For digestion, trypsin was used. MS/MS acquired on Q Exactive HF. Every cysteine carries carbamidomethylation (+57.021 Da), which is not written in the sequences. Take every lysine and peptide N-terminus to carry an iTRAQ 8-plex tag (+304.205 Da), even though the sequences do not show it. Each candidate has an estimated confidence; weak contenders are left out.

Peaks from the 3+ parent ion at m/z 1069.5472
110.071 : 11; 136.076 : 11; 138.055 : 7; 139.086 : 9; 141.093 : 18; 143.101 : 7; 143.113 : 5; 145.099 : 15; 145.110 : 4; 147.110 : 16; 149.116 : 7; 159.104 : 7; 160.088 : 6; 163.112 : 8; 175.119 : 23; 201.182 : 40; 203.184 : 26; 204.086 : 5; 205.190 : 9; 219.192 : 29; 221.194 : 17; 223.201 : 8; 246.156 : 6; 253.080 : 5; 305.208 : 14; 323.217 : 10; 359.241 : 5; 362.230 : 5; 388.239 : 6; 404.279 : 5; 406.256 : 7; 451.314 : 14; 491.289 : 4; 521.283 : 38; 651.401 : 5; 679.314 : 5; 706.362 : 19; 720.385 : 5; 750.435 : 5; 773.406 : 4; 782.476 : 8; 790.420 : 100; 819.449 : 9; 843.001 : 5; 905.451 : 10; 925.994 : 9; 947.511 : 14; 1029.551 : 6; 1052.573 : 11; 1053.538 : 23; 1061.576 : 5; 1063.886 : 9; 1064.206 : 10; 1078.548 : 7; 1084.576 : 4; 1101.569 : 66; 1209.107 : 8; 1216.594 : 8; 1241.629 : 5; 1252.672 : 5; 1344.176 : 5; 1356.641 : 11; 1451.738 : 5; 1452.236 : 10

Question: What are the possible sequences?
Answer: TDGQLQMYDTTKDPVDGPYNIAR (confidence 99%)

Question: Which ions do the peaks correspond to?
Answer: y1 +R (175.119); y2 +A (246.156); y3 +I (359.241); y7 (790.420); y8 +D (905.451); y10 +PV (1101.569); y11 +D (1216.594); y14^2+ +TTK (925.994); b1 +T (406.256); b2 +D (521.283); b4 +GQ (706.362); b5 +L (819.449); b6 +Q (947.511); b7 +M (1078.548); b8 +Y (1241.629); b9 +D (1356.641); b13^2+ (1053.538); b16^2+ +PVD (1209.107); y7-NH3 (773.406); prec-NH3^3+ (1063.886); internal-DTTK (750.435); imm Y (136.076)

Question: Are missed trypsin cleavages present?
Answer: 1 left uncut: after K12.

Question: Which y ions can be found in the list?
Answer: y1, y2, y3, y7, y8, y10, y11 and y14.